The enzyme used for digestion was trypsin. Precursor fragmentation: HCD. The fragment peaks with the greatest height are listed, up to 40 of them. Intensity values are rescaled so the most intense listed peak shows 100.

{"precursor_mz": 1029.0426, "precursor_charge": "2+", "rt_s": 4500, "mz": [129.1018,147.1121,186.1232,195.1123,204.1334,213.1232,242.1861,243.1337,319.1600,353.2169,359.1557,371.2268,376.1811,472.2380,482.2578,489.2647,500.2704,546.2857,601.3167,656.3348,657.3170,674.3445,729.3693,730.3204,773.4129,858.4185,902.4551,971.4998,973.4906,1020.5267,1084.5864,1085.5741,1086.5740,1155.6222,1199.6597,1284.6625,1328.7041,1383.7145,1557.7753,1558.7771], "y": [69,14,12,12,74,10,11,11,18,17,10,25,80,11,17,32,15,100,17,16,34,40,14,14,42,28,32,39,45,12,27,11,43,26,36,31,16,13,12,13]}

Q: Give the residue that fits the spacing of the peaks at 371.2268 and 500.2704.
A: Spacing 129.0436 -> glutamate (E), residue mass 129.0426.

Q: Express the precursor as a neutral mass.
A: Take the m/z, subtract 1.00728, multiply what remains by 2, and you get 2056.071 Da.

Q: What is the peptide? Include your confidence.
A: KLEETQELLAEVQGLGDGK (prob. 99%)

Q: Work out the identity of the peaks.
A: 147.1121 is y1, 204.1334 is y2, 319.1600 is y3, 376.1811 is y4, 489.2647 is y5, 546.2857 is y6, 674.3445 is y7, 773.4129 is y8, 902.4551 is y9, 973.4906 is y10, 1086.5740 is y11, 1199.6597 is y12, 1328.7041 is y13, 242.1861 is b2, 371.2268 is b3, 500.2704 is b4, 601.3167 is b5, 729.3693 is b6, 858.4185 is b7, 971.4998 is b8, 1084.5864 is b9, 1155.6222 is b10, 1284.6625 is b11, 129.1018 is y1-H2O, 186.1232 is y2-H2O, 359.1557 is y4-NH3, 472.2380 is y5-NH3, 656.3348 is y7-H2O, 657.3170 is y7-NH3, 353.2169 is b3-H2O, 482.2578 is b4-H2O, 1020.5267 is p-NH3++, 243.1337 is internal LE